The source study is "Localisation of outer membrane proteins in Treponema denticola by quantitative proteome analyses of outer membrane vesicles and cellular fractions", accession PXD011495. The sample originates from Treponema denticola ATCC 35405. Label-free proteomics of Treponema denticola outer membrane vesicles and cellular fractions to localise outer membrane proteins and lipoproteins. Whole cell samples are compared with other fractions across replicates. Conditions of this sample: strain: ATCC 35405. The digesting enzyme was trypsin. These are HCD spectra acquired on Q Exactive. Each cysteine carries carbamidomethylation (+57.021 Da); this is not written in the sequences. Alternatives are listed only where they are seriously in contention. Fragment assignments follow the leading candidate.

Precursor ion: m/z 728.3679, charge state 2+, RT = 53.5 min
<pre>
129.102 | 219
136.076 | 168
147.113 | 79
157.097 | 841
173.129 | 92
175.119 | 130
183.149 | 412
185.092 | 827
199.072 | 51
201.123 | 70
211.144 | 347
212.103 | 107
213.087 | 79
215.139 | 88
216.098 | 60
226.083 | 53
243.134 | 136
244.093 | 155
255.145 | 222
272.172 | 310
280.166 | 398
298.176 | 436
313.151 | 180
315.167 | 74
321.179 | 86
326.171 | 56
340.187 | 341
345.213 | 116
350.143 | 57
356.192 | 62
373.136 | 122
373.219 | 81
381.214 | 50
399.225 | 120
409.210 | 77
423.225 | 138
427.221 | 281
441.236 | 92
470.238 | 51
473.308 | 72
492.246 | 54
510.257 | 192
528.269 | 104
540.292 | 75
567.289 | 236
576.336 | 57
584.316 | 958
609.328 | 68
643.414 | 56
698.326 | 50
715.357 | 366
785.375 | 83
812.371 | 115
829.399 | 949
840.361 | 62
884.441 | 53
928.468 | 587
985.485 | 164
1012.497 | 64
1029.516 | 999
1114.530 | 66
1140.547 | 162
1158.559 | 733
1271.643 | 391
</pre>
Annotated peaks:
y1 +R: 175.119
y2 +P: 272.172
y3 +T: 373.219
y5 +PN: 584.316
y6 +M: 715.357
y7 +N: 829.399
y8 +V: 928.468
y9 +T: 1029.516
y10 +E: 1158.559
y11 +L: 1271.643
b2 +SP: 185.092
b3 +L: 298.176
b4 +E: 427.221
b5 +T: 528.269
y2-NH3: 255.145
y3-NH3: 356.192
y4-NH3: 470.238
y5-NH3: 567.289
y6-NH3: 698.326
y7-NH3: 812.371
y9-NH3: 1012.497
y10-H2O: 1140.547
b3-H2O: 280.166
b4-H2O: 409.210
b5-H2O: 510.257
b6-H2O: 609.328
a2: 157.097
a4: 399.225
internal TV-CO: 173.129
internal PL-CO: 183.149
internal TV: 201.123
internal PL: 211.144
internal PN: 212.103
internal LE-CO: 215.139
internal NT: 216.098
internal LE: 243.134
internal PNT: 313.151
internal TVN: 315.167
internal PLE: 340.187
internal PLET: 441.236
Sequences that fit:
  SPLETVNMPNTPR [0.99]
Mods: none | Molecular formula: C61H102N18O21S | Theoretical neutral mass: 1454.7188 Da | Matched intensity: 84% | Cleavages seen: 10 of 12 | From protein: Mannosylglycerate hydrolase MGH1-like glycoside hydrolase domain-containing protein (TDE_0996, Q73P04) | Species: Treponema denticola